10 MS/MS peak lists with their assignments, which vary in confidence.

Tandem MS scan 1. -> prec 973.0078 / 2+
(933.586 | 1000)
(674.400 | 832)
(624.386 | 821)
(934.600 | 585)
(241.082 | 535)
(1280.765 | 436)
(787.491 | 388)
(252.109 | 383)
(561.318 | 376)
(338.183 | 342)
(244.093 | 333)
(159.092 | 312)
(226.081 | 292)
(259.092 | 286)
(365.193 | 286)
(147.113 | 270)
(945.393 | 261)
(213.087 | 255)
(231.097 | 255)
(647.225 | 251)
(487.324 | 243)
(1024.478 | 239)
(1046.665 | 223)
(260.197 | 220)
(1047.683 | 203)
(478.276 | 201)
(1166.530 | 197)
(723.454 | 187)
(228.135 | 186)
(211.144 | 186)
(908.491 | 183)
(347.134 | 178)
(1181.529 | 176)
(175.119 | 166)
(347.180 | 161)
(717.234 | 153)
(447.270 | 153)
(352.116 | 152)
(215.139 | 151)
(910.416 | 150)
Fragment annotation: y1 (147.11); y2 (260.20); y4 (487.32); y5 (624.39); y6 (723.45); y8 (933.59); y9 (1046.67); y11 (1280.77); y15++ (908.49); b2 (259.09); b2-H2O (241.08); b5-H2O (647.23); a2 (231.10); int(LP) (211.14); int(EN-H2O) (226.08); int(NI) (228.14); int(EN) (244.09); int(HN) (252.11); int(HNI) (365.19); int(PLVH) (447.27); int(HNII) (478.28); int(PLVHN) (561.32); int(PLVHNI) (674.40)
Suggested sequence: EEENYSFLPLVHNIIK
Chance of being right: 99%
Modified residues: none
Intensity explained: 67%
Protein: Mediator of RNA polymerase II transcription subunit 9 (MED9, Q9NWA0)
Protein positions: 59-74

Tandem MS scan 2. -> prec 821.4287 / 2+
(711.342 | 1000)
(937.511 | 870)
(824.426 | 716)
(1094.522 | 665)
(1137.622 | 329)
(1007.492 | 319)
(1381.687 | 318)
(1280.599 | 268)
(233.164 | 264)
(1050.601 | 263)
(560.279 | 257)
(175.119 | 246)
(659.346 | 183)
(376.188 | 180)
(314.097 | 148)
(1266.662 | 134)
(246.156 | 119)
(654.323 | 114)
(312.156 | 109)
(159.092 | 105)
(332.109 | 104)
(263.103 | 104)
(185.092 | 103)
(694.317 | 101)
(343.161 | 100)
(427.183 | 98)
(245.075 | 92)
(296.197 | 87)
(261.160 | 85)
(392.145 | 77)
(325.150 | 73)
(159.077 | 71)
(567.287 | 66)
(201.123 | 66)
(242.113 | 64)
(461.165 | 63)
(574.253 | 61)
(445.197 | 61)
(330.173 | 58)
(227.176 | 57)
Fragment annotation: y1 (175.12); y2 (246.16); y5 (567.29); y6 (654.32); y7 (711.34); y8 (824.43); y9 (937.51); y10 (1050.60); y11 (1137.62); y12 (1266.66); y13 (1381.69); b2 (261.16); b3 (376.19); y3-NH3 (330.17); y7-NH3 (694.32); b5-H2O (574.25); a2 (233.16); int(SI) (201.12); int(IL) (227.18); int(DE) (245.08); int(FD) (263.10); int(DES-H2O) (314.10); int(DES) (332.11); int(FDE) (392.15)
Suggested sequence: LFDESILIGSGYTAR
Chance of being right: 99%
Modified residues: none
Intensity explained: 68%
Protein: Transformation/transcription domain-associated protein (TRRAP, Q9Y4A5)
Protein positions: 354-368

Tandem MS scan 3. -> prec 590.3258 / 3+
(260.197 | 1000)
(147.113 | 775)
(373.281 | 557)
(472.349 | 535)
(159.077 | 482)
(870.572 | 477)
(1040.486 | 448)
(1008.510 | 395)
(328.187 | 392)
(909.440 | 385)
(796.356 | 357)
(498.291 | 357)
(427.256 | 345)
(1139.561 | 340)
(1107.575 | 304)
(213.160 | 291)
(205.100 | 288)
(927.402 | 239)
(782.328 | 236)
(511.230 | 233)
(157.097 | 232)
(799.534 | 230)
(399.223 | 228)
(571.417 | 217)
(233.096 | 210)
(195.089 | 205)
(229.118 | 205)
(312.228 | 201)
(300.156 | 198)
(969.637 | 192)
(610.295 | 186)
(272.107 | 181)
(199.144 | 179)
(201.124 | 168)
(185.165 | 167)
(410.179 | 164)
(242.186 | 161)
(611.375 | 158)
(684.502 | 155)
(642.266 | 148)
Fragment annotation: y1 (147.11); y2 (260.20); y3 (373.28); y4 (472.35); y5 (571.42); y6 (684.50); y7 (799.53); y8 (870.57); y9 (969.64); b2 (159.08); y2-H2O (242.19); b3-H2O (272.11); b8-H2O (782.33); int(LV-CO) (185.17); int(GH) (195.09); int(VV) (199.14); int(DL-CO) (201.12); int(TM-CO) (205.10); int(LV) (213.16); int(DL) (229.12); int(TM) (233.10); int(ADL) (300.16); int(LVV) (312.23); int(DLV) (328.19); int(VADL) (399.22); int(TGHN) (410.18); int(DLVV) (427.26)
Suggested sequence: GTMTTGHNVADLVVILK
Chance of being right: 99%
Modified residues: none
Intensity explained: 69%
Protein: Interleukin enhancer-binding factor 2 (ILF2, Q12905)
Protein positions: 111-127

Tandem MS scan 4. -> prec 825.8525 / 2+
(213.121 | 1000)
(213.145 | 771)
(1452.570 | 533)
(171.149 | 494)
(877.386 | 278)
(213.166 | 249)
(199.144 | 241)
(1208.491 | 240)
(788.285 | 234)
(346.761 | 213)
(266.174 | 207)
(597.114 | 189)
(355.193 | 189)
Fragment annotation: y7 (877.39); y10 (1208.49); y12 (1452.57); b2 (199.14); a2 (171.15)
Suggested sequence: VVDESDETENQEEK
Chance of being right: 60%
Lower-ranked matches: something else 40%

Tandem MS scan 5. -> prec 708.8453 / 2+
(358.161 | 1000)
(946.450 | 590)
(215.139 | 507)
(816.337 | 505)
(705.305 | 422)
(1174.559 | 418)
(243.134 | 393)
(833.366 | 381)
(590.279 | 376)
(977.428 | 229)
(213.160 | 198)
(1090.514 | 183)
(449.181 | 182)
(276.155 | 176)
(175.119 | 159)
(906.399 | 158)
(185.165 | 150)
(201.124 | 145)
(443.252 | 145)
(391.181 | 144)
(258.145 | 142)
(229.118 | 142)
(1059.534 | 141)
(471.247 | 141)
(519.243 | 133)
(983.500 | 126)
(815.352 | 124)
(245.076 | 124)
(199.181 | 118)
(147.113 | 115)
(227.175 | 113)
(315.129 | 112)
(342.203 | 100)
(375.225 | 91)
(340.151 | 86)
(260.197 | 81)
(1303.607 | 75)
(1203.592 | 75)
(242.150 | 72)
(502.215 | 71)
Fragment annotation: y1 (147.11); y2 (276.16); y3 (391.18); y4 (519.24); y5 (590.28); y6 (705.31); y7 (833.37); y8 (946.45); y9 (1059.53); y10 (1174.56); y11 (1303.61); b2 (243.13); b3 (358.16); b4 (471.25); y2-H2O (258.15); y4-NH3 (502.22); y7-H2O (815.35); y7-NH3 (816.34); b3-H2O (340.15); a2 (215.14); a4 (443.25); int(LL-CO) (199.18); int(DL-CO) (201.12); int(LL) (227.18); int(DL) (229.12); int(LQ) (242.15); int(ED) (245.08); int(QDA) (315.13); int(DLL) (342.20)
Suggested sequence: LEDLLQDAQDEK
Chance of being right: 99%
Modified residues: none
Intensity explained: 81%
Protein: Plectin (PLEC, Q15149)
Protein positions: 897-908

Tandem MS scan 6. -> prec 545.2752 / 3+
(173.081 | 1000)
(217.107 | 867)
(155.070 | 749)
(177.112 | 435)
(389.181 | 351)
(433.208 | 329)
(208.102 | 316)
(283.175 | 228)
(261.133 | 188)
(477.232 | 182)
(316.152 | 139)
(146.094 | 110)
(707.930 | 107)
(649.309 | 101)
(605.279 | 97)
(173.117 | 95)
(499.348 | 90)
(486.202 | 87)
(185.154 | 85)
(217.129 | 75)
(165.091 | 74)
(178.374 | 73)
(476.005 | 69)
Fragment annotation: y3 (433.21); y3++ (217.11); y3-H2O++ (208.10)
Suggested sequence: DFLSAPQSLLEEER
Chance of being right: 35%
Lower-ranked matches: something else 65%

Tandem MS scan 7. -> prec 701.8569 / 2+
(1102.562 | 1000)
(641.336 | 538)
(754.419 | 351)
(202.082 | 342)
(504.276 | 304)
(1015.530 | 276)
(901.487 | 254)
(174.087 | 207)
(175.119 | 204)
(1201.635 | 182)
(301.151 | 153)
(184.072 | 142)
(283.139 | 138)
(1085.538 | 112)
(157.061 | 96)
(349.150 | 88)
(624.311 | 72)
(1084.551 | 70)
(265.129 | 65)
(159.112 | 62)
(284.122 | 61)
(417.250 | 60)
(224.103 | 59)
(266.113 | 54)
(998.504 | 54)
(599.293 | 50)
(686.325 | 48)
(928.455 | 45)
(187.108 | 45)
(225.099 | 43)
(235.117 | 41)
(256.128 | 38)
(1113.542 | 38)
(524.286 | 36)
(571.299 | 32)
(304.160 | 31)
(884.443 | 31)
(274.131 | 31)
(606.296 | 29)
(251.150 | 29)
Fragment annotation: y1 (175.12); y2 (304.16); y3 (417.25); y4 (504.28); y5 (641.34); y6 (754.42); y7 (901.49); y8 (1015.53); y9 (1102.56); y10 (1201.64); b2 (202.08); b3 (301.15); y5-NH3 (624.31); y8-NH3 (998.50); y9-H2O (1084.55); y9-NH3 (1085.54); b2-H2O (184.07); b3-H2O (283.14); b3-NH3 (284.12); a2 (174.09); int(SV-CO) (159.11); int(SV) (187.11); int(HS) (225.10); int(LH) (251.15); int(SNF) (349.15)
Suggested sequence: NSVSNFLHSLER
Chance of being right: 99%
Modified residues: none
Intensity explained: 87%
Protein: Acetyl-CoA carboxylase 1 (ACACA, Q13085)
Protein positions: 646-657

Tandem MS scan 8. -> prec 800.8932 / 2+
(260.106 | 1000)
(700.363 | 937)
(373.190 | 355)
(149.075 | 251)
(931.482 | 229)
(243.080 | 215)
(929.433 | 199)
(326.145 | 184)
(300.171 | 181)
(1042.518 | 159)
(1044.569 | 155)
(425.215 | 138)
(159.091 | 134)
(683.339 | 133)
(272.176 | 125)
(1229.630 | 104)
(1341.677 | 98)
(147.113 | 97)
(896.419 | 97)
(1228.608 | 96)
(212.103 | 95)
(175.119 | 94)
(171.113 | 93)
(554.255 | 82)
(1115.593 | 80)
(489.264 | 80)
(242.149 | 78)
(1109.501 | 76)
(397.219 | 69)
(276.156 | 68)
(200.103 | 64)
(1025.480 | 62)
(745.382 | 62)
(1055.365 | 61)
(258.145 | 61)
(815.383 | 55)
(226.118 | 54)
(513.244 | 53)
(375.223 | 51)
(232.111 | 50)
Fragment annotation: y1 (147.11); y2 (276.16); y3 (375.22); y4 (489.26); y6 (700.36); y7 (815.38); y8 (929.43); y9 (1042.52); y10 (1228.61); y11 (1341.68); b2 (260.11); b3 (373.19); y2-H2O (258.15); y6-NH3 (683.34); y9-NH3 (1025.48); y9-NH3++ (513.24); b2-NH3 (243.08); a2 (232.11); int(PN) (212.10); int(QL) (242.15); int(LW-CO) (272.18); int(LW) (300.17); int(PNN) (326.15); int(PNNV) (425.22); int(PNNVE) (554.26); imm W (159.09)
Suggested sequence: MQLWLNDPNNVEK
Chance of being right: 99%
Modified residues: none
Intensity explained: 76%
Protein: Homeobox protein cut-like 1 (CUX1, P39880)
Protein positions: 1185-1197

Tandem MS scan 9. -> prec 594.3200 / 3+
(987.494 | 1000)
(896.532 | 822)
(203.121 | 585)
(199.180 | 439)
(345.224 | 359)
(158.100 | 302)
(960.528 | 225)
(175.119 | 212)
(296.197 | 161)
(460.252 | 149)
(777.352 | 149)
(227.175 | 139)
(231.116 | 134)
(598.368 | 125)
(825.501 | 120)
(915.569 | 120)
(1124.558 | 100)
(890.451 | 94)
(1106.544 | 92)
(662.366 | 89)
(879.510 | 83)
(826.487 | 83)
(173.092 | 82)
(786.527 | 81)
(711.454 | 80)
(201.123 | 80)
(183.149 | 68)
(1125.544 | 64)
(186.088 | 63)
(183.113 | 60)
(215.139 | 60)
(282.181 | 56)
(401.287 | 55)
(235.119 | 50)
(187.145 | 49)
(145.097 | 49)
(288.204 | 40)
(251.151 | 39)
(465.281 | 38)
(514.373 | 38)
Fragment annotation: none
Suggested sequence: none found

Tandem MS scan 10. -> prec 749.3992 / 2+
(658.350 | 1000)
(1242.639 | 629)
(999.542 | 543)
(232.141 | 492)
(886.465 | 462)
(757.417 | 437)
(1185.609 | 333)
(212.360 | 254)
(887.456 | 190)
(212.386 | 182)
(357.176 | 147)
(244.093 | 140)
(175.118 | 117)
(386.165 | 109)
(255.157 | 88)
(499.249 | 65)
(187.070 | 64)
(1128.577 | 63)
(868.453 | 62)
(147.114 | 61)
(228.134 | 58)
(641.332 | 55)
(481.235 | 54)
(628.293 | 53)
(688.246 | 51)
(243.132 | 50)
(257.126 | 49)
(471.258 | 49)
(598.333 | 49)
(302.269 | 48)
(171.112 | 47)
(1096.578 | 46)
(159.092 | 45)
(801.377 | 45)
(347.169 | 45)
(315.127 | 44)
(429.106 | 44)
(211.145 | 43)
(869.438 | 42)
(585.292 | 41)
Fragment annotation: none
Suggested sequence: unidentified

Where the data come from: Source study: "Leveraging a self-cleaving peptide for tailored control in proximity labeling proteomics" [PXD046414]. Material from Homo sapiens was analysed. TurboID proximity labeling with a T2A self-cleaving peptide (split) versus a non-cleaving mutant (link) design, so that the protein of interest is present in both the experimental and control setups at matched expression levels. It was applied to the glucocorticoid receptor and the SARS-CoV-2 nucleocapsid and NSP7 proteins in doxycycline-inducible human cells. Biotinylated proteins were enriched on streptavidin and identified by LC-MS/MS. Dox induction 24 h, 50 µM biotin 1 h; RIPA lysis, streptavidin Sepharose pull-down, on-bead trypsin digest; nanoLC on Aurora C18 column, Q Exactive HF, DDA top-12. Digested with trypsin. The experiment used Q Exactive HF as its mass spectrometer. The peak lists were processed by MaxQuant, which moves fragments of known charge to their 1+ m/z.